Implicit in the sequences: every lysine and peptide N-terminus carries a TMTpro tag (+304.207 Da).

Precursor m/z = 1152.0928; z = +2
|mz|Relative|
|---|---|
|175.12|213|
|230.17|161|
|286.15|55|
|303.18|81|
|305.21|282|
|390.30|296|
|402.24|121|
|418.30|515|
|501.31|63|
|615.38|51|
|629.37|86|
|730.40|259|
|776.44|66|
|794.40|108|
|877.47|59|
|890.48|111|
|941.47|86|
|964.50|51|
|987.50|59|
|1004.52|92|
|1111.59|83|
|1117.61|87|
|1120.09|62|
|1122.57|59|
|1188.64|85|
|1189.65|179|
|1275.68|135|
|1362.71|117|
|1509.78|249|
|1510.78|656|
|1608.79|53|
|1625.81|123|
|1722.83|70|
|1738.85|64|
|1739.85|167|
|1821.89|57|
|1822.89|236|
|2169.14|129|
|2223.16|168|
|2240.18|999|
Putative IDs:
1. LM(ox)NDFSSALNNFQVVQR (confidence 0.99)
Mods: oxidation on M2 | Formula: C94[13C]7H160N26[15N]2O31S | Theoretical neutral mass: 2302.1701 Da | Intensity explained: 54% | Bonds covered: 15 of 16 | Source protein: Syntaxin-12 (Stx12, Q9ER00) | Location: 106-122 | Organism: Mus musculus | Residues whose order the peaks leave open: N3-D4
Annotated peaks: 175.12 [y1], 286.15 [y2-17], 303.18 [y2], 305.21 [cleaved tag], 390.30 [a1], 402.24 [y3], 418.30 [b1], 501.31 [y4], 615.38 [b3-64], 629.37 [y5], 730.40 [b4-64], 776.44 [y6], 794.40 [b4], 877.47 [b5-64], 890.48 [y7], 941.47 [b5], 964.50 [b6-64], 987.50 [y8-17], 1004.52 [y8], 1117.61 [y9], 1120.09 [precursor-64^2], 1122.57 [b8-64], 1188.64 [y10], 1275.68 [y11], 1362.71 [y12], 1509.78 [y13], 1738.85 [y15], 1821.89 [y16-64]

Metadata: Source organism: Mus musculus. Recorded for this sample: strain: C57BL/6J; genotype: wild type; mixed in run: ages 6, 15, 24 and 30 months. Proteolytic enzyme: trypsin. What were the spectra measured on? Orbitrap Fusion Lumos.